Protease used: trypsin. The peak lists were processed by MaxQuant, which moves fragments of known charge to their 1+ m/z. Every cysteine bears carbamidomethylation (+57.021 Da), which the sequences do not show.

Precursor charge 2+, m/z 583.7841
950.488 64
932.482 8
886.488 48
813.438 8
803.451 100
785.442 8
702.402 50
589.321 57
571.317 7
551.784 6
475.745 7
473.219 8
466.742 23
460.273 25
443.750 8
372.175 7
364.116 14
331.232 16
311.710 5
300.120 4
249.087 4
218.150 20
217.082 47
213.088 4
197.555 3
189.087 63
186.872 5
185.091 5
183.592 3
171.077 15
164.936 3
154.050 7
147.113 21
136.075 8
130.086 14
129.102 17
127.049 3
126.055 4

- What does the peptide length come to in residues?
  It has 10 residues.

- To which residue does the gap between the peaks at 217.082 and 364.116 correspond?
  Observed 147.034, residue mass 147.035, matched to methionine (M) with oxidation.

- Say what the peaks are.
  y1-H2O at 129.10, y1-NH3 at 130.09, y1 at 147.11, a2 at 189.09, b2 at 217.08, y2 at 218.15, b3-CH4SO at 300.12, y3 at 331.23, b3 at 364.12, internal-LEE at 372.18, y8-CH4SO++ at 443.75, y4 at 460.27, y8-H2O++ at 466.74, y8++ at 475.75, p-CH4SO++ at 551.78, y5 at 589.32, y6 at 702.40, y7-H2O at 785.44, y7 at 803.45, y8-CH4SO at 886.49, y8-H2O at 932.48, y8 at 950.49

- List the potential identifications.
  1) SEM(+15.99)TLEELAK (99%)

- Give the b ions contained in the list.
  b2 and b3.

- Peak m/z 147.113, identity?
  Assignment for m/z 147.113: y1, i.e. the last residue (K), charge 1+.

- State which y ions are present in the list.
  y1, y2, y3, y4, y5, y6, y7 and y8.

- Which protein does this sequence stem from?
  Small nuclear ribonucleoprotein Sm D2 (LOC118270441, A0A2H1VJ16, Spodoptera frugiperda), residues 9 to 18.